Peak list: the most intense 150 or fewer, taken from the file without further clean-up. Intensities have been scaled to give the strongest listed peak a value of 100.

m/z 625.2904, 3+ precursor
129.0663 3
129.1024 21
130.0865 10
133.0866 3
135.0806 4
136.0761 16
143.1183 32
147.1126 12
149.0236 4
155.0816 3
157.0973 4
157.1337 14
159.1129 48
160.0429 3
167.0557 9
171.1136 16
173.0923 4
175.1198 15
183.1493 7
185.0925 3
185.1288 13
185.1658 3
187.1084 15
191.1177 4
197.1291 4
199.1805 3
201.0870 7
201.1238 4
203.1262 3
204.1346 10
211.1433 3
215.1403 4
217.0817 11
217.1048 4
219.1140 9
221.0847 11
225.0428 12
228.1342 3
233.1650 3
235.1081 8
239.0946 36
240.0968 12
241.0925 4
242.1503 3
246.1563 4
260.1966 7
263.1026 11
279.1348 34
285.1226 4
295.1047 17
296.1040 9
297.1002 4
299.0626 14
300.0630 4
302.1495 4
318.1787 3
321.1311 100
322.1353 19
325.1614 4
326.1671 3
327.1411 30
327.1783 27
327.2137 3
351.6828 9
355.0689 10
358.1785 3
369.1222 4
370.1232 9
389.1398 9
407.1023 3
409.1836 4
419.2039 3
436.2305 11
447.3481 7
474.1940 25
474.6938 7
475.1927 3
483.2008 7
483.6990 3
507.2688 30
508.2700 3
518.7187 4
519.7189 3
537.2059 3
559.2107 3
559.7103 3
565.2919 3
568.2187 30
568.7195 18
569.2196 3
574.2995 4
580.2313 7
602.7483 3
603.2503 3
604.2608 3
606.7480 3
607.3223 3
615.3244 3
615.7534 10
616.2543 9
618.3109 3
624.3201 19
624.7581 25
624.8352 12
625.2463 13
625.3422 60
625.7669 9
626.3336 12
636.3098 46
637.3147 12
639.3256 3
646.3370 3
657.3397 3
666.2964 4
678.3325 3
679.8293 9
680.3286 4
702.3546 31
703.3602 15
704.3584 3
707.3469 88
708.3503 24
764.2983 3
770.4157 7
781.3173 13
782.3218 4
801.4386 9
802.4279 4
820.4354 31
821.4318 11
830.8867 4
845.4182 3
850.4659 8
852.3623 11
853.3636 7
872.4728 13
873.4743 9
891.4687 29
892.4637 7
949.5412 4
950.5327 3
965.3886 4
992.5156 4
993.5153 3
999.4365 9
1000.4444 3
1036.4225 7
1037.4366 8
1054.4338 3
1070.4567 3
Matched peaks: 175.1198 [y1 +R], 246.1563 [y2 +A], 436.2305 [y3 +W(kyn)], 507.2688 [y4 +A], 636.3098 [y5 +E], 707.3469 [y6 +A], 820.4354 [y7 +I], 891.4687 [y8 +A], 992.5156 [y9 +T], 171.1136 [b2 +AV], 580.2313 [b5 +C(mmts)M(ox)L], 1054.4338 [b10], 419.2039 [y3-NH3], 802.4279 [y7-H2O], 965.3886 [b9-H2O], 1036.4225 [b10-H2O], 143.1183 [a2], 508.2700 [y4 isotope], 637.3147 [y5 isotope], 708.3503 [y6 isotope], 821.4318 [y7 isotope], 993.5153 [y9 isotope]
Interpretation: AVC(mmts)M(ox)LSNTTAIAEAW(kyn)AR [90%]
PTMs: methylthio (MMTS) blocking on C3, oxidation on M4 and oxidation to kynurenine on W15 | Molecular formula: C77H128N22O26S3 | Precursor error: -2.1 ppm | Explained intensity: 24% | Bonds covered: 11 of 16 | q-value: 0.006

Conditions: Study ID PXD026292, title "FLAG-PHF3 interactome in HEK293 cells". Biological source: Homo sapiens. The study identifies PHF3 as a reader of the phosphorylated RNA polymerase II C-terminal domain and a regulator of transcription and mRNA stability. This dataset maps the PHF3 interactome: FLAG-tagged PHF3 was transiently expressed in HEK293T cells and immunoprecipitated with anti-FLAG beads, with empty-vector immunoprecipitations as controls, across several independent experiments. Sample conditions: strain: HEK293T; material: cells (anti-FLAG immunoprecipitate); treatment: empty vector control; time: 48 h after transfection; extract: glycine eluate, trypsin digest. Digested with trypsin. Mass spectrometer: Q Exactive. Fragmentation method: HCD.